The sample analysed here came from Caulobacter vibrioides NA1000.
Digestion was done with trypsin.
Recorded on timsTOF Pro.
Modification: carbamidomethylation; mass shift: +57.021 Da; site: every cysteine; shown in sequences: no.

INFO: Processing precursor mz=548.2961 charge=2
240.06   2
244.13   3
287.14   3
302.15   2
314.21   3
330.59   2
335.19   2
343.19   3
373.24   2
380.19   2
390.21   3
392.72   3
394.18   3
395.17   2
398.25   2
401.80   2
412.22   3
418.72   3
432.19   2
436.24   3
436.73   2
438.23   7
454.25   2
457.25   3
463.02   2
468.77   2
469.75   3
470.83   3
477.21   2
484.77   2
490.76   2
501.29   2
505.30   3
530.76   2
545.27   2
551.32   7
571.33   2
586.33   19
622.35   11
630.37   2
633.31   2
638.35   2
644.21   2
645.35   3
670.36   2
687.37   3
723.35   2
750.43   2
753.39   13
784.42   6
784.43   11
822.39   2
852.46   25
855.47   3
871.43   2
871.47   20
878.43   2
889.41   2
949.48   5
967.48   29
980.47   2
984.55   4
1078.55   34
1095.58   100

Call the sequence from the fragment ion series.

The precursor sits at m/z 548.2961 with charge 2+, so the neutral mass is 1094.578 Da.

y series from the C-terminal end, starting value H2O + H+ (19.018):
y? 438.23: +419.21 = an unresolved gap
y? 551.32: +113.09 = L/I
y? 622.35: +71.03 = A
y? 753.39: +131.04 = M
y? 852.46: +99.07 = V
y? 967.48: +115.02 = D
From the last y ion to the whole peptide (MH+): 128.10 = K

The b series is read from the N-terminus and starts from a proton (1.007):
b2 244.13: +243.12 = possibly D + K, or R + S (order not shown)
b? 545.27: +301.14 = an unresolved gap
b? 878.43: +333.16 = possibly F + W (order not shown)
b? 949.48: +71.05 = A
From the final b ion to the whole peptide (MH+ minus water): 128.09 = K

The complement of y 438.23 lies 220.07 from b 878.43: possibly G + Y (order not shown)

Partial sequence: KDVMAL[220.07]AK. Read L as L or I.

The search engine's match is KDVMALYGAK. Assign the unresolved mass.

YG accounts for the 220.07 gap (calc. 220.085).
The whole peptide comes to 1094.579 Da, against 1094.578 measured.

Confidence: 99%
Peaks accounted for: precursor (1095.58), y9 (967.48), y8 (852.46), y7 (753.39), y6 (622.35), y4 (438.23), y5 (551.32), b9 (949.48), b2 (244.13), b8 (878.43), b5 (545.27)